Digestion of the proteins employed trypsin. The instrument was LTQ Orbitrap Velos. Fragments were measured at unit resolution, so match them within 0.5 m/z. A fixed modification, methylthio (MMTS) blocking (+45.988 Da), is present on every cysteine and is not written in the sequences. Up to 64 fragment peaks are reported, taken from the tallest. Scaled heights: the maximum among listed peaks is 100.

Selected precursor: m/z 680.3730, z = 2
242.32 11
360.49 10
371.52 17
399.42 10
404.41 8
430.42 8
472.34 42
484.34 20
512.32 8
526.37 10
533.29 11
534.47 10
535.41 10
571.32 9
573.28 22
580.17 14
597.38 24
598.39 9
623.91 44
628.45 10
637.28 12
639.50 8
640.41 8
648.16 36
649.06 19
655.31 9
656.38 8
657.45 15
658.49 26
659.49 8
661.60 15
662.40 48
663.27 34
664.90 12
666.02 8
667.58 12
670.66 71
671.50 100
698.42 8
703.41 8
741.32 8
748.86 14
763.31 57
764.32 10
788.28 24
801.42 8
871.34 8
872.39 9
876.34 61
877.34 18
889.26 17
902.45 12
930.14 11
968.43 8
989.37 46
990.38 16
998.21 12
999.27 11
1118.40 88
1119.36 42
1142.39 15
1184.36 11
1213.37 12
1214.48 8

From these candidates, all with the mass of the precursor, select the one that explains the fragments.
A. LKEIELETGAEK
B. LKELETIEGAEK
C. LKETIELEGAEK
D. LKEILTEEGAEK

LKEILTEEGAEK, choice D. In terms of matched b and y ions, the counts are 9 for A, 10 for B, 9 for C and 14 for D.

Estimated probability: 99%
Annotated peaks: {"y(4)+": 404.41, "y(5)+": 533.29, "y(6)+": 662.40, "y(7)+": 763.31, "y(8)+": 876.34, "y(9)+": 989.37, "y(10)+": 1118.40, "y(11)++": 623.91, "b(2)+": 242.32, "b(4)+": 484.34, "b(5)+": 597.38, "b(6)+": 698.42, "parent-H2O++": 671.50, "b(5)+ isotope": 598.39, "y(7)+ isotope": 764.32, "y(8)+ isotope": 877.34, "y(9)+ isotope": 990.38, "y(10)+ isotope": 1119.36}